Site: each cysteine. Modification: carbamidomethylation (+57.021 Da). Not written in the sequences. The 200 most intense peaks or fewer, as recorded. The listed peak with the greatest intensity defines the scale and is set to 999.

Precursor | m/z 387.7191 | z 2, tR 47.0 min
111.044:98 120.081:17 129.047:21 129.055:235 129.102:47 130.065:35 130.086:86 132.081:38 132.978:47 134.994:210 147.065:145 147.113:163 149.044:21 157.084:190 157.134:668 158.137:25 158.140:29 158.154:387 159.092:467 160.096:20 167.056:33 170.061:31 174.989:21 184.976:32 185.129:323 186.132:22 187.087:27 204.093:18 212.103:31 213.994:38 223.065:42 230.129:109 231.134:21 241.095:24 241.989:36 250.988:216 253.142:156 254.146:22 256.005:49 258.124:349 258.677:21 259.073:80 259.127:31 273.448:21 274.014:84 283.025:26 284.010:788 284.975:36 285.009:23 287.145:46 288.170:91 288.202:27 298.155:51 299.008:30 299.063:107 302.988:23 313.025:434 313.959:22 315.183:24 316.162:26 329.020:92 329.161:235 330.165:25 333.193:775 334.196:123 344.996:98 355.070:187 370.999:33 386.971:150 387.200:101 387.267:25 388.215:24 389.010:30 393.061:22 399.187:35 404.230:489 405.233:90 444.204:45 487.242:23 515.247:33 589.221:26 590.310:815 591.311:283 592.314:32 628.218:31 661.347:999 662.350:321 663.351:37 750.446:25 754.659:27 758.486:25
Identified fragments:
147.113 → y1
333.193 → y2
404.230 → y3
590.310 → y4
661.347 → y5
185.129 → b2
129.102 → y1-H2O
130.086 → y1-NH3
315.183 → y2-H2O
287.145 → y4-NH3++
157.134 → a2
230.129 → internal-AW-CO
258.124 → internal-AW
329.161 → internal-AWA
444.204 → internal-WAW
159.092 → immonium W
158.137 → a2 iso1
160.096 → immonium W iso1
186.132 → b2 iso1
231.134 → internal-AW-CO iso1
259.127 → internal-AW iso1
330.165 → internal-AWA iso1
334.196 → y2 iso1
405.233 → y3 iso1
591.311 → y4 iso1
592.314 → y4 iso2
662.350 → y5 iso1
663.351 → y5 iso2
Sequences that fit:
1) IAWAWK (99%)
Theoretical neutral mass: 773.4224 Da
Intensity explained: 57%
Backbone bonds with an ion: 5 of 5
Protein match: Kin of IRRE-like protein 1 (KIRREL1, Q96J84)
Residues: 424-429
Measured neutral mass: 773.424 Da
Order not fixed by the main ion series: none

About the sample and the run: Taxon: Homo sapiens. Digestion protease: trypsin. Precursor fragmentation: HCD.